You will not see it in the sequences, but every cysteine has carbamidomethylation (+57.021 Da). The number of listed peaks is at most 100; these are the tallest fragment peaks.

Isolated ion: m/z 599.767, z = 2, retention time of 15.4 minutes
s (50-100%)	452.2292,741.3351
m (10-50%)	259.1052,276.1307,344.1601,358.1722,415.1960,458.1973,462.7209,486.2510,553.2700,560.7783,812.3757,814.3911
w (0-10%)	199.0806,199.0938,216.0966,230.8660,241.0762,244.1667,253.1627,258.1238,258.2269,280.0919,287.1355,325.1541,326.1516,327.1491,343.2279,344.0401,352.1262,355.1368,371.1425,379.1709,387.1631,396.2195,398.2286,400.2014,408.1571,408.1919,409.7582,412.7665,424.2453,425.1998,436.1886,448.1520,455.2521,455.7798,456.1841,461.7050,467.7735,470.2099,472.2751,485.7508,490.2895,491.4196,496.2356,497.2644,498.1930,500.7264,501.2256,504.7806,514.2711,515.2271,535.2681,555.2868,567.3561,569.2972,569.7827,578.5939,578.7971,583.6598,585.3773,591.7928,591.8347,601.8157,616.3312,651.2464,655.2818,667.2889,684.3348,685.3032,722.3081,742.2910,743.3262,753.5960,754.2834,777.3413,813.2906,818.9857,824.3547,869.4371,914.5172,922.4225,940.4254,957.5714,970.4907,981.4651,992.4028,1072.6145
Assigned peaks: none made
Hits: no reliable match

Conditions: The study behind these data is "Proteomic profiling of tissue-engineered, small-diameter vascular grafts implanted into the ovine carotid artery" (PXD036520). Sampled organism(s): Ovis aries. enzyme=trypsin. Run on timsTOF Pro.